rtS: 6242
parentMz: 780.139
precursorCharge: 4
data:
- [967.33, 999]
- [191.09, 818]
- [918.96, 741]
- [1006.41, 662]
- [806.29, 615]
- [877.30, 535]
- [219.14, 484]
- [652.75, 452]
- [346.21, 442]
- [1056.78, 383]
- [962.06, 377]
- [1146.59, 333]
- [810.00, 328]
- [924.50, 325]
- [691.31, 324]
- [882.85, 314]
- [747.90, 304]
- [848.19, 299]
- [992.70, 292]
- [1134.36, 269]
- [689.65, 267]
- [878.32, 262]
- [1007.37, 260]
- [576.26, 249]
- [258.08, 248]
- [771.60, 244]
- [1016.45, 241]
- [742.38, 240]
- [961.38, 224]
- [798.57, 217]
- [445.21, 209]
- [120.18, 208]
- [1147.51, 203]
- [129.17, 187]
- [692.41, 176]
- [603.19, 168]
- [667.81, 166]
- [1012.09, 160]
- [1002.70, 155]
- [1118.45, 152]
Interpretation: AFEDELRGLDAHLKQIFQEADDMVAQK - 99%
Monoisotopic mass: 3116.5237 Da
Share of listed intensity explained: 80%
Backbone bonds with an ion: 14 of 26
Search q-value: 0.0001
Protein: Spectrin beta chain, erythrocytic (Sptb, P15508)
Residues: 673-699
Observed mass: 3116.527 Da
Stretches of unproven order: E3-D10, A11-H12, L13-K14, Q15-I16, A25-K27
Fragment matches:
y(25)^3+: 967.33
a(2): 191.09
b(16)^2+: 918.96
y(9): 1006.41
y(7): 806.29
y(8): 877.30
b(2): 219.14
y(3): 346.21
b(18)^2+: 1056.78
b(10): 1146.59
b(21)^3+: 810.00
y(6): 691.31
y(15)^2+: 882.85
b(19)^3+: 747.90
b(22)^3+: 848.19
b(17)^2+: 992.70
y(10): 1134.36
y(8) 13C: 878.32
y(9) 13C: 1007.37
y(5): 576.26
y(2)-NH3: 258.08
b(20)^3+: 771.60
y(26)^3+: 1016.45
b(14)^2+: 798.57
y(4): 445.21
imm F: 120.18
b(10) 13C: 1147.51
y(6) 13C: 692.41
a(10): 1118.45

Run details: Organism(s): Mus musculus. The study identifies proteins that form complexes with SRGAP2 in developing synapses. Recorded for this sample: strain: Swiss; material: brain synaptic membrane fraction; time: postnatal day 15; extract: co-immunoprecipitation, on-bead tryptic digest. Proteins were proteolysed with trypsin. The peptide ions were fragmented by HCD; the mass spectrometer was Orbitrap Fusion. MS2 resolution: low (0.5 m/z tolerance).